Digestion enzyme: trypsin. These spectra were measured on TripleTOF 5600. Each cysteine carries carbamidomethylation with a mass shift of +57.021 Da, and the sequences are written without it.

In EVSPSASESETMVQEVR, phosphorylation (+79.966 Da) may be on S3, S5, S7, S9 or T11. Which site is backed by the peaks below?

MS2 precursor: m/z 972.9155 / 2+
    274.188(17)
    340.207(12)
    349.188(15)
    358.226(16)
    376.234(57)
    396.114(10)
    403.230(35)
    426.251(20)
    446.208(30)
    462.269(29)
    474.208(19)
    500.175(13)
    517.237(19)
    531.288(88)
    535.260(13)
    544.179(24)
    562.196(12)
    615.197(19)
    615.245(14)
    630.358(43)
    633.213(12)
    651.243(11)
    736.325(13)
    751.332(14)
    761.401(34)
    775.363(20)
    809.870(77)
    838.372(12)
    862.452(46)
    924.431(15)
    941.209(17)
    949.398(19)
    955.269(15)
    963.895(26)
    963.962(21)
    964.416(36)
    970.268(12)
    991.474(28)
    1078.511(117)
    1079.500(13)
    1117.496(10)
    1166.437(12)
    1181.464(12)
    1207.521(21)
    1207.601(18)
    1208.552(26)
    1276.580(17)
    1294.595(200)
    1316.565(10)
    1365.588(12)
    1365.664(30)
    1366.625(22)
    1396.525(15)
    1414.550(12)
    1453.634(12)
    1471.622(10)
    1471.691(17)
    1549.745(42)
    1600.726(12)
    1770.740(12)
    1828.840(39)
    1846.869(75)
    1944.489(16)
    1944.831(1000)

Modification at S3 explains b3 at 396.114, y14^2+ at 775.363 and y14 at 1549.745; modification at S5 does not. S3, not S7, is consistent with y14^2+ at 775.363, y11 at 1294.595 and y14 at 1549.745. With the modification on S3 there is a fit to y9 at 1078.511, y11 at 1294.595 and y14 at 1549.745; with it on S9 there is not. Site assignment: S3 (EVS[Phospho]PSASESETMVQEVR).

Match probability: 0.99
Peak annotations: 274.188 is y2 | 403.230 is y3 | 531.288 is y4 | 630.358 is y5 | 761.401 is y6 | 862.452 is y7 | 991.474 is y8 | 1078.511 is y9 | 1294.595 is y11 | 1549.745 is y14 | 775.363 is y14^2+ | 396.114 is b3 | 651.243 is b6 | 1414.550 is b13 | 1770.740 is b16 | 1276.580 is y11-H2O | 809.870 is y15-H3PO4^2+ | 562.196 is b5-H2O | 1166.437 is b11-H2O | 1316.565 is b13-H3PO4 | 1396.525 is b13-H2O | 963.895 is precursor-H2O^2+ | 964.416 is precursor-NH3^2+ | 1944.831 is precursor